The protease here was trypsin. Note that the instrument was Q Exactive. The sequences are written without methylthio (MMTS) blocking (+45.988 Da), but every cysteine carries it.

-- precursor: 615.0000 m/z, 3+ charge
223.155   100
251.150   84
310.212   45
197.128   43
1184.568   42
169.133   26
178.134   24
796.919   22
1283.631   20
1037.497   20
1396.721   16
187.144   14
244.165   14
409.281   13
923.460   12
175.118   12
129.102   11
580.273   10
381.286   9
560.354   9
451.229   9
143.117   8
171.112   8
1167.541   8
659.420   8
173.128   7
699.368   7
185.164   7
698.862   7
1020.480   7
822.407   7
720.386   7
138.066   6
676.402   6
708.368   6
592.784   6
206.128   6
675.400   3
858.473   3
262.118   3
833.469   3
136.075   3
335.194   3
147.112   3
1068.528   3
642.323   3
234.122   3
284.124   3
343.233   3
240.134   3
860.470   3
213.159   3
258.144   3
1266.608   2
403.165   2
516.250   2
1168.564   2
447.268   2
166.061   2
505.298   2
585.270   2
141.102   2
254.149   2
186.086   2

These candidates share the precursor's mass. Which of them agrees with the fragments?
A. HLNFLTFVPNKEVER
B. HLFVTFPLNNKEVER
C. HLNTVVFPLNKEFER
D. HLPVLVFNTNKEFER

Which one? D, HLPVLVFNTNKEFER.

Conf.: near certain
Ions assigned: 169.133: int PV-CO, 175.118: y1, 185.164: int VL-CO, 197.128: int PV, 213.159: int VL, 223.155: a2, 234.122: int FN-CO, 240.134: int KE-H2O, 251.150: b2, 258.144: int KE, 262.118: int FN, 310.212: int LPV, 409.281: int PVLV, 447.268: b4, 451.229: y3, 560.354: b5, 580.273: y4, 592.784: y9 2+, 642.323: y10 2+, 659.420: b6, 698.862: y11 2+, 699.368: y11 2+ M+1, 708.368: y5, 796.919: y13 2+, 822.407: y6, 923.460: y7, 1020.480: y8-NH3, 1037.497: y8, 1167.541: y9-NH3, 1184.568: y9, 1266.608: y10-NH3, 1283.631: y10, 1396.721: y11